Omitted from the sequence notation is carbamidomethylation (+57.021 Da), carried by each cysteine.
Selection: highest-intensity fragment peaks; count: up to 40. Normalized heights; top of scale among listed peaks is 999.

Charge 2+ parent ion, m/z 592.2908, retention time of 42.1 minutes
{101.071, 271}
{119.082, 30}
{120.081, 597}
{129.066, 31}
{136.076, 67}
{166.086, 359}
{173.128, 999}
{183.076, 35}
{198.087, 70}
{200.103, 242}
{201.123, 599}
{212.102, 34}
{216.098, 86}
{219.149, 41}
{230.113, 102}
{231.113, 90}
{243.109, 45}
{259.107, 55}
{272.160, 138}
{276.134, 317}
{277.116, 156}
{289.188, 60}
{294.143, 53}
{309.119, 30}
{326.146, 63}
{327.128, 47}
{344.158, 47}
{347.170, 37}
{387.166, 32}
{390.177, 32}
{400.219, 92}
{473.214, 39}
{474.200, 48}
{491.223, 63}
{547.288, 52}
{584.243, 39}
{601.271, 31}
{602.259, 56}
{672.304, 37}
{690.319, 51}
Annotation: y1 = 166.086, y2 = 294.143, b2 = 201.123, b3 = 272.160, b4 = 400.219, b5 = 547.288, y2-H2O = 276.134, y2-NH3 = 277.116, y4-H2O = 491.223, a2 = 173.128, internal NT-H2O = 198.087, internal AQ = 200.103, internal TQ-H2O = 212.102, internal NT = 216.098, internal TQ = 230.113, internal QN = 243.109, internal QNT-H2O = 326.146, internal QNT = 344.158, internal AQF = 347.170, internal FQN = 390.177, Imm-Q = 101.071, Imm-F = 120.081
Best candidate: SLAQFQNTQF
Est. probability: 0.99
Alternative assignments: -
Modifications: none | Error: +0.1 ppm | Explained intensity: 84% | Bonds covered: 6 of 9 | Measured neutral mass: 1182.567 Da | Peptide ends: one end was not made by the enzyme | Order not shown by the fragments: S1-L2, Q6-T8

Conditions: Digest: trypsin. MS instrument: Q Exactive HF | fragmentation: HCD.